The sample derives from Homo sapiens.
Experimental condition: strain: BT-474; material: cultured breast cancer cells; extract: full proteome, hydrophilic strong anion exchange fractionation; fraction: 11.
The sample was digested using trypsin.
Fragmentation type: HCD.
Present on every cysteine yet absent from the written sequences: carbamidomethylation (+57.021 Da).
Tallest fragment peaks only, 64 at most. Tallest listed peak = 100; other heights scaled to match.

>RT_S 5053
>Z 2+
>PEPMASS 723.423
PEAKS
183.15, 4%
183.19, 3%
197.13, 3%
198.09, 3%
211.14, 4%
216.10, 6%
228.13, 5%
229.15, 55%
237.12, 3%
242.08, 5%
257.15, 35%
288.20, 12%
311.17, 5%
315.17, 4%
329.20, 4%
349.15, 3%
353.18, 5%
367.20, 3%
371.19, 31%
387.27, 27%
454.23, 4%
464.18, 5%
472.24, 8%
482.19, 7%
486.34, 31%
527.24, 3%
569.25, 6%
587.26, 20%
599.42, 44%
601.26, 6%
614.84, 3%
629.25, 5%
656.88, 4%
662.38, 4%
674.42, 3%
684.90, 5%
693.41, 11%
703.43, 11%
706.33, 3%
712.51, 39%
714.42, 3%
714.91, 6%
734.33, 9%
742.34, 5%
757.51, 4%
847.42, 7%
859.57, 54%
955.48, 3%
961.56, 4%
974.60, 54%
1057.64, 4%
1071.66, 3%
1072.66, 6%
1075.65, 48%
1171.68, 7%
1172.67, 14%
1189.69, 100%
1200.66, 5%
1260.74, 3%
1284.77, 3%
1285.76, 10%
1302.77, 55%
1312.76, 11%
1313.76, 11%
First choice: DVNTDFLLILLK[+42.0106] 45%; or [+42.0106]-DVNTDFLLILLK 15%
The doubt is over which residue is modified.
Precursor neutral mass: 1444.831 Da
Peak labels, assuming the first:
mz,ion
1313.76,y_11-17
714.42,prec-18^2+
714.91,prec-17^2+